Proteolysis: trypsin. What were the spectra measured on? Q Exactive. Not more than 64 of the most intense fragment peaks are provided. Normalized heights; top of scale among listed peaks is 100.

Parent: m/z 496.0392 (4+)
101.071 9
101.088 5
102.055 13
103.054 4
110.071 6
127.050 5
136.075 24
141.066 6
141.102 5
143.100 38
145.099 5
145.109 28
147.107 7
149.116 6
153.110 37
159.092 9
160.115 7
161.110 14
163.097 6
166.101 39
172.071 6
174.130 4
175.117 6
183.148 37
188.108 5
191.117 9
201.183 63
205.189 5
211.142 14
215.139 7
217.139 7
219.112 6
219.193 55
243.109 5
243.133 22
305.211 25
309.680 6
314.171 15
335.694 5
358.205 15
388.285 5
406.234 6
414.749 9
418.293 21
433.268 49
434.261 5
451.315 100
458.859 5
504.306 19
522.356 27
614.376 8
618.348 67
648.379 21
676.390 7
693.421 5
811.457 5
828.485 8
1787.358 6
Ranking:
1. [iTRAQ8plex]-QANPILEAFGNAK[iTRAQ8plex], more likely than not
2. [iTRAQ8plex]-QANPLLEAFGNAK[iTRAQ8plex], less likely
Fragment annotation (best match):
- y1, 451.32
- b3, 618.35
- b1, 433.27
- y2, 522.36
- intact tag, 305.21
- b2, 504.31
- LEA internal, 314.17
- imm E, 102.06
- imm Q, 101.07
- b5, 828.49
- y4-NH3, 676.39
- y4, 693.42
- b5-NH3, 811.46
- GNA internal, 243.11